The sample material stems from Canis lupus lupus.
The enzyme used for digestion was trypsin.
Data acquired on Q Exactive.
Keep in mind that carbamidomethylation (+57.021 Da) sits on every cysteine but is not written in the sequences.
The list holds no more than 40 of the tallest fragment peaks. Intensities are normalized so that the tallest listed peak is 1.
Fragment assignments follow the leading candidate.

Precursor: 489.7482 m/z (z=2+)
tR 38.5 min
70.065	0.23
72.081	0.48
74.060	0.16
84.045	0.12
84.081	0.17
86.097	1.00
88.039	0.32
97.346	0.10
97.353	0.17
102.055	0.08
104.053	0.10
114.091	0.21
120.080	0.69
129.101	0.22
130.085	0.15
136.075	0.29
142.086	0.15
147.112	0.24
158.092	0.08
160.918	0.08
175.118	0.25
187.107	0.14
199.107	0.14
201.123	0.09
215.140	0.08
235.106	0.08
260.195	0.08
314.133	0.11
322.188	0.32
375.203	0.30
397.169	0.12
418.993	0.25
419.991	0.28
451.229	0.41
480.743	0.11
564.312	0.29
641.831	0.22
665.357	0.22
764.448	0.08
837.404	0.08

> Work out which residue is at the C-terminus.
The residue is arginine (R).

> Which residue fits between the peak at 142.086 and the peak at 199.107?
The two peaks differ by 57.021; this matches glycine (G), residue mass 57.021.

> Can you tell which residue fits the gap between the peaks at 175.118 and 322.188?
Measured gap 147.070 versus residue mass 147.068: a match to phenylalanine (F).

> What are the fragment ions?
{"86.097": "immonium L/I", "120.080": "immonium F", "451.229": "y3", "322.188": "y2", "88.039": "immonium D", "564.312": "y4", "175.118": "y1", "665.357": "y5", "114.091": "a1", "74.060": "immonium T", "142.086": "b1", "199.107": "b2", "397.169": "b4-H2O", "84.045": "immonium E-H2O", "314.133": "b3", "480.743": "prec-H2O^2", "837.404": "y7", "102.055": "immonium E", "215.140": "int. TI", "158.092": "y1-NH3"}

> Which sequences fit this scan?
(+27.99)-IGDTIEFR
Conf.: highly likely, 90%
Alternative assignments: n/a

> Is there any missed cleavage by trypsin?
No missed sites.